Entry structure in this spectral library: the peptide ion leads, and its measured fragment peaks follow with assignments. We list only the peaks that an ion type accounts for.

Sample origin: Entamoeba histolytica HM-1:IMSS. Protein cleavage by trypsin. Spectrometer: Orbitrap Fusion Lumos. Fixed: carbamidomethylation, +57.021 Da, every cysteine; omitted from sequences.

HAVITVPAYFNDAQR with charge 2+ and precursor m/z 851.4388
159.076 5 int DA-CO
169.134 2 int VP-CO
175.119 8 y1
181.108 17 a2
187.072 4 int DA
187.144 12 int IT-CO
197.128 3 int VP
209.103 64 b2
215.139 9 int IT
280.177 1 a3
290.161 23 b3-H2O
303.178 2 y2
308.172 33 b3
374.214 12 y3
393.261 4 a4
421.256 13 b4
504.293 16 b5-H2O
522.304 7 b5
593.375 3 a6
603.360 16 b6-H2O
621.372 8 b6
750.351 2 y6
842.435 6 precursor-H2O^2
913.418 2 y7
984.458 3 y8
1064.476 4 y9-NH3
1081.504 100 y9
1180.574 16 y10
1281.621 35 y11
1394.705 32 y12
1493.773 31 y13
1564.811 10 y14
Confidence: 99%

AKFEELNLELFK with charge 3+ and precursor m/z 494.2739
183.113 14 b2-NH3
200.139 42 b2
215.139 24 int EL-CO
225.124 6 int EL-H2O
228.135 29 int LN
233.165 19 int LF-CO
243.134 46 int EL
249.124 21 int FE-CO
261.159 9 int LF
276.171 14 y2-H2O
277.119 33 int FE
294.146 6 b5-H2O^2
294.181 100 y2
303.151 5 b5^2
325.199 4 y5^2
329.198 5 b3-H2O
339.166 4 int ELN-H2O
347.207 12 b3
356.218 13 int LEL
357.177 24 int ELN
387.202 4 int KFE-H2O
388.151 5 int FEE-H2O
405.213 4 int KFE
406.161 35 int FEE
407.265 69 y3
430.248 6 y7-NH3^2
458.237 10 b4-H2O
470.263 7 int ELNL
476.251 18 b4
518.298 33 y4-H2O
519.247 6 int FEEL
534.256 12 int KFEE
536.308 69 y4
559.290 4 y9-NH3^2
577.301 8 a5
587.282 21 b5-H2O
605.292 52 b5
649.392 59 y5
690.383 5 a6
700.366 8 b6-H2O
718.376 16 b6
746.408 34 y6-NH3
763.434 58 y6
814.411 4 b7-H2O
815.390 10 b7-NH3
832.419 23 b7
859.494 6 y7-NH3
876.522 6 y7
1005.560 4 y8
1057.523 4 b9-NH3
Confidence: 99%